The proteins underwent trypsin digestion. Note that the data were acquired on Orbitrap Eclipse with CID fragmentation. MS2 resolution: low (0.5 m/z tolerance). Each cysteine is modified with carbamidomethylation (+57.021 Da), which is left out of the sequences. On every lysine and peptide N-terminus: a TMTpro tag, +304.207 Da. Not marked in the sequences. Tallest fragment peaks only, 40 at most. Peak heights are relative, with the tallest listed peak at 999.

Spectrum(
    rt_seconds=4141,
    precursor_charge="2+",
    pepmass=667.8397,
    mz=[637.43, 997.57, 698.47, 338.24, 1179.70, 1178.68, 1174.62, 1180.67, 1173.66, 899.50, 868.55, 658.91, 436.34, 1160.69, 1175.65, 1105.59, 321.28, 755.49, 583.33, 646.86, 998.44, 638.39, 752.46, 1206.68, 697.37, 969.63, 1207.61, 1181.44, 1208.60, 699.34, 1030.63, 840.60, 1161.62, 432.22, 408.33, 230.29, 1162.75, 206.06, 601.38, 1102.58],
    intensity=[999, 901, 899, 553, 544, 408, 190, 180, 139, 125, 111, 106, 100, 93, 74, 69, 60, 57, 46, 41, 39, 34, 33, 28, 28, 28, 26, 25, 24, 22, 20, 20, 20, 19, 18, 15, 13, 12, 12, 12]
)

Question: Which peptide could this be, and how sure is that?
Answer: MFDGIEYR
How sure: confident
Other candidates: nothing close

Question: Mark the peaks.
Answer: y2 (338.24), y5 (637.43), y6 (752.46), y7 (899.50), b1 (436.34), b2 (583.33), b3 (698.47), b4 (755.49), b5 (868.55), b6 (997.57), b7 (1160.69), y2-17 (321.28), a1 (408.33), a5 (840.60), a6 (969.63), precursor-18^2 (658.91), y5 isotope (638.39), b3 isotope (699.34), b6 isotope (998.44), b7 isotope (1161.62)

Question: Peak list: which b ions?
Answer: b1, b2, b3, b4, b5, b6 and b7.

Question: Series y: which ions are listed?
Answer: y2, y5, y6 and y7.

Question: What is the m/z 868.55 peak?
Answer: The identity of the m/z 868.55 peak is b5: the first 5 residues (MFDGI), charge 1+.